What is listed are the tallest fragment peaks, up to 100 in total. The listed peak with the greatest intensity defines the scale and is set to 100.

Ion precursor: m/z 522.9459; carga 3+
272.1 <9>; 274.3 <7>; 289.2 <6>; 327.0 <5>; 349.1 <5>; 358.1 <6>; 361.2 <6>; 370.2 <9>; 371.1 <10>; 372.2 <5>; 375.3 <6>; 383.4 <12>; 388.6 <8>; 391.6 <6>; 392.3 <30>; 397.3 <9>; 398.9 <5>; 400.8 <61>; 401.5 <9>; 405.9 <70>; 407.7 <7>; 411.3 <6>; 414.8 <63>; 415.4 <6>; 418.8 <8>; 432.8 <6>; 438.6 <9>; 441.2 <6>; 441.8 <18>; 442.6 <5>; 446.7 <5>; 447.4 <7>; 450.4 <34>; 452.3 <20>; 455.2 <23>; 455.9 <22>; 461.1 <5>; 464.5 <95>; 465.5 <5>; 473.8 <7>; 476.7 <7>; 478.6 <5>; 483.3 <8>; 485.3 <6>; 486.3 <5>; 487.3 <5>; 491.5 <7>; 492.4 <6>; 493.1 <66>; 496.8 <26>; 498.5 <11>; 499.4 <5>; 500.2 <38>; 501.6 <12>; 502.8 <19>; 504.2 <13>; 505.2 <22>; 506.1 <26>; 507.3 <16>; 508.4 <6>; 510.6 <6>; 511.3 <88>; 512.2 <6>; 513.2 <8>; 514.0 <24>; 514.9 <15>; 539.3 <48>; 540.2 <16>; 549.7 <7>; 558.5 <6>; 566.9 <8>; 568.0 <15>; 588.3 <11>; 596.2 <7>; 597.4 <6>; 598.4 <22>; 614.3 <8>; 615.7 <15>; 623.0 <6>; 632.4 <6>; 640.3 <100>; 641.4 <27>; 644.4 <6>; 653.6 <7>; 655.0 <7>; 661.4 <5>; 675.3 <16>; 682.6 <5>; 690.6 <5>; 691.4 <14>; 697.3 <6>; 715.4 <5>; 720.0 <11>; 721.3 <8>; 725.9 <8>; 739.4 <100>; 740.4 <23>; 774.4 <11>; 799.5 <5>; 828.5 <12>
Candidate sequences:
1. (+57.02)-KGEKNTIVTSYNR | 40%
2. K(+57.02)GEKNTIVTSYNR | 30%
3. KGE(+57.02)KNTIVTSYNR | 15%
The peaks do not settle the modification site.
Protein: Aconitate hydratase, mitochondrial (Aco2, Q99KI0)
Residues: 462-474
Ions assigned for the leading candidate:
y2: 289.2
y6^2: 370.2
b7-H2O^2: 405.9
b7^2: 414.8
y3: 452.3
b8^2: 464.5
b4: 500.2
y4: 539.3
y4 iso1: 540.2
y10^2: 598.4
b5: 614.3
y5: 640.3
y5 iso1: 641.4
y12^2: 691.4
b6: 715.4
y6: 739.4
y6 iso1: 740.4
b7: 828.5

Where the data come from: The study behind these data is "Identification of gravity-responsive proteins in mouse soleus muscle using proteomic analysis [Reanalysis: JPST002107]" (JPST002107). The origin of the sample is Mus musculus. The proteins underwent trypsin digestion. Mass spectrometer LTQ Orbitrap Elite, fragmentation CID. Fragment masses are of low resolution, good to about 0.5 m/z.